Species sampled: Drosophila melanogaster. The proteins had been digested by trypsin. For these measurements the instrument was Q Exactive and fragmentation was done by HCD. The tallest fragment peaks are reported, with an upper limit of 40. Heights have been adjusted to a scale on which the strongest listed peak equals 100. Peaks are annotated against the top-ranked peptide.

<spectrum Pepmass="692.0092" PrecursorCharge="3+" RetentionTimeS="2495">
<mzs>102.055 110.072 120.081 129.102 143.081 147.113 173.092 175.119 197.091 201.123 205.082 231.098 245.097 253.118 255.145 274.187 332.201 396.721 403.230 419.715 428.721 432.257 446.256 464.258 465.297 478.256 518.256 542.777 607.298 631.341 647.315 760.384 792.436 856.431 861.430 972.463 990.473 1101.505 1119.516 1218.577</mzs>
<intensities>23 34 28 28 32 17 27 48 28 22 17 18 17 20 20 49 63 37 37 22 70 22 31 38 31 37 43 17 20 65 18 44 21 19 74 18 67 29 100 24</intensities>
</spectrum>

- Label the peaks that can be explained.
  y1 = 175.12; y2 = 274.19; y3 = 403.23; y4 = 518.26; y5 = 631.34; y6 = 760.38; y7 = 861.43; y8 = 990.47; y9 = 1119.52; y10 = 1218.58; b7 = 856.43; b7^2 = 428.72; b8^2 = 478.26; b9^2 = 542.78; b10^2 = 607.30; y8-H2O = 972.46; y9-H2O = 1101.51; b4-H2O = 465.30; b7-CH4SO = 792.44; b7-H2O^2 = 419.72; int ET = 231.10; int PM[+15.9949] = 245.10; immonium E = 102.06

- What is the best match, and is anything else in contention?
  RKPTPM[+15.9949]EVEETELDEVR
Match probability: 99%

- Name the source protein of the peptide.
  CG6997 (CG6997, Q5IFB6), residues 12 to 28.

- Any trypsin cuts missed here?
  Yes; the enzyme missed 1, after R1.

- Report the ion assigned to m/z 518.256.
  The peak at m/z 518.256 is assigned to y4, which represents the last 4 residues (DEVR), charge 1+.

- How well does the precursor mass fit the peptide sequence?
  By calculation the m/z is 692.0089, which means an error of +0.5 ppm.